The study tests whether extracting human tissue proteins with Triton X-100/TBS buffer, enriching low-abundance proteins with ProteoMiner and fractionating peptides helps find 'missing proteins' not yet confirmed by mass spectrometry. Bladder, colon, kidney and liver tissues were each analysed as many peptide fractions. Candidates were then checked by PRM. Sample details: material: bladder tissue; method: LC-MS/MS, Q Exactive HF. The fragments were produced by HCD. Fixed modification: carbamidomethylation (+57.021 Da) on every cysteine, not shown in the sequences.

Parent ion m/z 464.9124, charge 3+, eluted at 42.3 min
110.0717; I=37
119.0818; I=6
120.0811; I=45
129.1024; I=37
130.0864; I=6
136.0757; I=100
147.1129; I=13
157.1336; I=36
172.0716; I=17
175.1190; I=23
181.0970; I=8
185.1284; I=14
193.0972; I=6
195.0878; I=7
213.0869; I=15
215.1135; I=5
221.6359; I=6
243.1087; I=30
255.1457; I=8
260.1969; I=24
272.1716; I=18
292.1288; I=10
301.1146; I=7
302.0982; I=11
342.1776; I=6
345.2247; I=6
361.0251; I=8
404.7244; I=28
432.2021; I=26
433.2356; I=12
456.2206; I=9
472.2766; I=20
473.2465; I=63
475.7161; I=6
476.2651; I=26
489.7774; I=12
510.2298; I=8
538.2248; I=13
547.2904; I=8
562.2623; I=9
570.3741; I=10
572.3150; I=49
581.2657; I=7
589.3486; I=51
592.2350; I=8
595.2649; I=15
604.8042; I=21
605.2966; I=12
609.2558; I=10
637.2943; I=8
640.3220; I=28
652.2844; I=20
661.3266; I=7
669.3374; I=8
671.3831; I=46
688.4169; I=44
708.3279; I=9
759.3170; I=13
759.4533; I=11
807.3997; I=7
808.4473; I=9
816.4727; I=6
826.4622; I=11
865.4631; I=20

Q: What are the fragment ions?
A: [(175.1190, "y1 +R"), (473.2465, "y4 +PNS"), (572.3150, "y5 +V"), (671.3831, "y6 +V"), (808.4473, "y7 +H"), (404.7244, "y7(2+)"), (865.4631, "y8 +G"), (433.2356, "y8(2+)"), (489.7774, "y9(2+) +L"), (547.2904, "y10(2+) +D"), (604.8042, "y11(2+) +D"), (640.3220, "y12(2+) +A"), (185.1284, "b2 +LA"), (456.2206, "y4-NH3"), (157.1336, "a2"), (302.0982, "internal ADD"), (110.0717, "Imm-H")]

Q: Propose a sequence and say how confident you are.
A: LADDLGHVVPNSR (99%)

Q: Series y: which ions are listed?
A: y1, y4, y5, y6, y7, y8, y9, y10, y11 and y12.

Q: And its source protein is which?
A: Large ribosomal subunit protein mL50 (MRPL50, Q8N5N7), residues 104 to 116.

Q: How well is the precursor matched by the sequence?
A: The calculated m/z is 464.9125, so the error is -0.3 ppm.